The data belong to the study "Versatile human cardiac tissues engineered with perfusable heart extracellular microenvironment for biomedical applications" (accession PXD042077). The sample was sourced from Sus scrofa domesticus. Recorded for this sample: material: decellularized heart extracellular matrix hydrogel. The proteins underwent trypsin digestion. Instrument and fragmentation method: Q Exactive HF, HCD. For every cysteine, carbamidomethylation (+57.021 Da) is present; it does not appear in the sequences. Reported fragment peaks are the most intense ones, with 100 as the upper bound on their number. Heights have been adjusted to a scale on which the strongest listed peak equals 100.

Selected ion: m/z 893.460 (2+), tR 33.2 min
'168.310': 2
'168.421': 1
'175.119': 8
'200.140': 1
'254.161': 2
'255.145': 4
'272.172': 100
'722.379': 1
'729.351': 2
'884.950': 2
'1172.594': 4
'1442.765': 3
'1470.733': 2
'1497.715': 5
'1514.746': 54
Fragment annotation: 175.119 = y1, 272.172 = y2, 722.379 = y12++, 729.351 = b6, 1514.746 = b13, 254.161 = y2-H2O, 255.145 = y2-NH3, 1497.715 = b13-NH3, 200.140 = a2, 884.950 = precursor-NH3++
Ranking:
1. NIDRTELQTITNDPR (90%)
Calculated monoisotopic mass: 1784.9017 Da
Matched intensity: 94%
Measured neutral mass: 1784.905 Da
Residues the ladder does not order: N1-D3, R4-E6, L7-D13